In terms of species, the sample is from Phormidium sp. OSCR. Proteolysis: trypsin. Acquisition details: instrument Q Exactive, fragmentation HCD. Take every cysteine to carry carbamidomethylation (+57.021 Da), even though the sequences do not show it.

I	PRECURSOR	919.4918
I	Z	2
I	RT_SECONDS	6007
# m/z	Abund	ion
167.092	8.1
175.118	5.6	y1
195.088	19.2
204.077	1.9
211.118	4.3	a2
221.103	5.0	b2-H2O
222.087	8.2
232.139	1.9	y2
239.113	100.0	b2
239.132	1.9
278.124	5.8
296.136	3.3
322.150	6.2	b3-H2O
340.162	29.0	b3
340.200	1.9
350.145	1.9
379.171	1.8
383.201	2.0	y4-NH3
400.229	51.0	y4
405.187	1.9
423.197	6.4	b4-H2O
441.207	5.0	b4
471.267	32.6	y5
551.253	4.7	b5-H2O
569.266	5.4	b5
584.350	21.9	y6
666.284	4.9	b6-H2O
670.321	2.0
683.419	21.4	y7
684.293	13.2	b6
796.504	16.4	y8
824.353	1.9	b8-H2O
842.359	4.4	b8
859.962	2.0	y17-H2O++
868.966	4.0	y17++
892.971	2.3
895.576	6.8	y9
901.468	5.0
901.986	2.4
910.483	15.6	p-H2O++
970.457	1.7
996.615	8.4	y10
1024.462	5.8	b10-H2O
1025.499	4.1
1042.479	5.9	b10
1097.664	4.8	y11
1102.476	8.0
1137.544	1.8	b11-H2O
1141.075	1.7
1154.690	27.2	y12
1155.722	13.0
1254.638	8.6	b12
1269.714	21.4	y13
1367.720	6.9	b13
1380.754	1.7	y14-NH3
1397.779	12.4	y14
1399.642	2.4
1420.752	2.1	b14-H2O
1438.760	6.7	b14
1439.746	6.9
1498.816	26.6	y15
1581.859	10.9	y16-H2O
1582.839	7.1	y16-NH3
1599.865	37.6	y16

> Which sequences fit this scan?
THTTQDGTTVIVLAPAGR
Estimated confidence: 0.99

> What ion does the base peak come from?
mz=239.113; ion=b2; description=the first 2 residues (TH), charge 1+